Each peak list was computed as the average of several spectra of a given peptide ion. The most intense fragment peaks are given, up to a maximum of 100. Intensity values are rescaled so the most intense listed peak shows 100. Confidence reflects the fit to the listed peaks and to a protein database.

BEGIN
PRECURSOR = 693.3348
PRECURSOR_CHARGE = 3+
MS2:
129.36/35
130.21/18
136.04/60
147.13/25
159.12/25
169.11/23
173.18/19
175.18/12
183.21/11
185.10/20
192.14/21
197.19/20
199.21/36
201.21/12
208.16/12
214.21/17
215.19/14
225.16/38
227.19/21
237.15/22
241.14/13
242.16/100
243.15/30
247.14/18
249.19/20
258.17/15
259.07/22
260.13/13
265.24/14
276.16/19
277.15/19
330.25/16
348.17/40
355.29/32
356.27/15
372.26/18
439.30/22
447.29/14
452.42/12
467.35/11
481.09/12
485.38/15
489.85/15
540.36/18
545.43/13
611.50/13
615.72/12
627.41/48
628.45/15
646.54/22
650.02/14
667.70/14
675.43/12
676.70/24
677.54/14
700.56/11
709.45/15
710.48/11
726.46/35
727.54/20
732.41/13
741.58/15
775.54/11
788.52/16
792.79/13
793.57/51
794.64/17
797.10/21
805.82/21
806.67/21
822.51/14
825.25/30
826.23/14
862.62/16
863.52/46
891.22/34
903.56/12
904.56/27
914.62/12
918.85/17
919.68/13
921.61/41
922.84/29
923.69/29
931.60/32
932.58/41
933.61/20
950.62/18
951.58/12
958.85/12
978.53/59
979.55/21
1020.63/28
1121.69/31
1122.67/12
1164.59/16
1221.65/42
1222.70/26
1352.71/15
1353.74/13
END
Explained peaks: y1 +K = 147.13 | y2 +E = 276.16 | y3 +Y = 439.30 | y4 +T = 540.36 | y5 +S = 627.41 | y7 +HV = 863.52 | y8 +N[Deamidated] = 978.53 | y8²⁺ = 489.85 | y9 +W = 1164.59 | y10 +G = 1221.65 | y10²⁺ = 611.50 | y12²⁺ +EM = 741.58 | y13²⁺ +E = 805.82 | y14²⁺ +I = 862.62 | b2 +IQ = 242.16 | b3 +L = 355.29 | b8 = 914.62 | y2-H2O = 258.17 | b2-NH3 = 225.16 | a2 = 214.21 | b6-NH3 or y6-NH3 = 709.45 | y6 or b6 = 726.46 | y11 or b11 = 1352.71 | Y immonium = 136.04 | W immonium = 159.12 | y5 13C = 628.45 | y8 13C = 979.55 | y10 13C = 1222.70
Best candidate: IQLIEEMGWN[Deamidated]HVSTYEK
Confidence: firm, 99%
Elemental formula: C93H140N22O30S; Matched intensity: 36%; Cleavages seen: 13 of 16

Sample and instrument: Taxon: Zea mays. Fragmentation | HCD. MS2 resolution: low (0.5 m/z tolerance).